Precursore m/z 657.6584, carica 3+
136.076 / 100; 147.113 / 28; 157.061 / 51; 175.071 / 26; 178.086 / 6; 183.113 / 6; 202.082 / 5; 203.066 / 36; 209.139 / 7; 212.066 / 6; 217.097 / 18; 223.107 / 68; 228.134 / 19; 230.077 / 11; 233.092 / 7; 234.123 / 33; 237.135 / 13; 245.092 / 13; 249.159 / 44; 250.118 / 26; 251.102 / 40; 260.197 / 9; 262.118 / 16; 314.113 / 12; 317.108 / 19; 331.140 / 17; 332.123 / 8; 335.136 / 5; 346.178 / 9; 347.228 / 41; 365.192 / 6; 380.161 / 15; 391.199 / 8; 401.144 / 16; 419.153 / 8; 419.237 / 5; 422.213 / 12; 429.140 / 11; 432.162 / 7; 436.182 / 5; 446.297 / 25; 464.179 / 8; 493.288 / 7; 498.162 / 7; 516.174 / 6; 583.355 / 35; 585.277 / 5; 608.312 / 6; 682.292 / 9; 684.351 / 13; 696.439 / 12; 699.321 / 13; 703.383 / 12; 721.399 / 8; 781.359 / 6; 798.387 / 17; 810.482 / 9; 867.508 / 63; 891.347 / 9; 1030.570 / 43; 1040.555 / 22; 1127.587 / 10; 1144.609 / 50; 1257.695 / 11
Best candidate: SDNFSYINYGNLHVSLK
ID confidence: near certain
Could also be: nothing close
Monoisotopic mass: 1969.9534 Da | Precursor mass error: -0.0 ppm | Share of listed intensity explained: 65% | Bonds covered: 14 of 16 | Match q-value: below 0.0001 | From protein: Nucleotide sugar dehydrogenase family protein (BG04_3410, A0A0B6ADF6) | Residues: 403-419
Explained peaks:
Y immonium: 136.076
y1: 147.113
a2: 175.071
DN-CO internal: 202.082
b2: 203.066
HV-CO internal: 209.139
SY-CO internal: 223.107
IN internal: 228.134
DN internal: 230.077
SY-H2O internal: 233.092
NF-CO internal: 234.123
HV internal: 237.135
SY internal: 251.102
y2: 260.197
NF internal: 262.118
b3: 317.108
NYG internal: 335.136
y3: 347.228
NLH internal: 365.192
YIN internal: 391.199
GNLH internal: 422.213
a4: 436.182
y4: 446.297
b4: 464.179
y5: 583.355
y6: 696.439
y7: 810.482
y8: 867.508
y9: 1030.570
y10-NH3: 1127.587
y10: 1144.609
y11: 1257.695

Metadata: Origin (species): Priestia megaterium NBRC 15308 = ATCC 14581. Proteins were subjected to digestion with trypsin. The mass spectrometer used for acquisition was Q Exactive.